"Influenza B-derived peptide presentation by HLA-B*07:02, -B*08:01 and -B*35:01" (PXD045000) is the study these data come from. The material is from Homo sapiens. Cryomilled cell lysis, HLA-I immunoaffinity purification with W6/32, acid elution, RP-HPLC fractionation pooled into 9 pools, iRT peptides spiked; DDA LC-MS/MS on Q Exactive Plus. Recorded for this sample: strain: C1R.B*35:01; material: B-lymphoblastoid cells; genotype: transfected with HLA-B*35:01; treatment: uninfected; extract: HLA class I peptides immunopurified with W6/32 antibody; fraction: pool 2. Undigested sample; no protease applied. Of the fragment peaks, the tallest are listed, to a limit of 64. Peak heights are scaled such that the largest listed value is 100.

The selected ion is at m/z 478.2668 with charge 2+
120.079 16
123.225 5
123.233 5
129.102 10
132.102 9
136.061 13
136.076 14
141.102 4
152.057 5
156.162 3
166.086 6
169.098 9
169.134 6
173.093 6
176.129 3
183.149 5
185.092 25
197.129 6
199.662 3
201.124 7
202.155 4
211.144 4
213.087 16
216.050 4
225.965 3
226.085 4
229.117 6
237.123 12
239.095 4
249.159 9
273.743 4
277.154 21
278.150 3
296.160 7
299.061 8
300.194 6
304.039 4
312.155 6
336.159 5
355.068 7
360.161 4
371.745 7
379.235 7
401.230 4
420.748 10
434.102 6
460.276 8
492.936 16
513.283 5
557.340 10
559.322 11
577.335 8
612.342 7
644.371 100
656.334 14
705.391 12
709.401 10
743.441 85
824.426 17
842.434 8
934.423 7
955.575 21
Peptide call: DPVSRTPAL
Probability: 0.99
Elemental formula: C41H70N12O14; Precursor error: +5.9 ppm; Intensity explained: 48%; Bonds covered: 7 of 8; Residues the ladder does not order: P7-A8
What each peak is:
132.102: y1
300.194: y3
557.340: y5
644.371: y6
743.441: y7
420.748: y8^2
213.087: b2
312.155: b3
278.150: b5^2
656.334: b6
824.426: b8
185.092: a2
141.102: PA-CO internal
169.098: PA internal
169.134: PV-CO internal
197.129: PV internal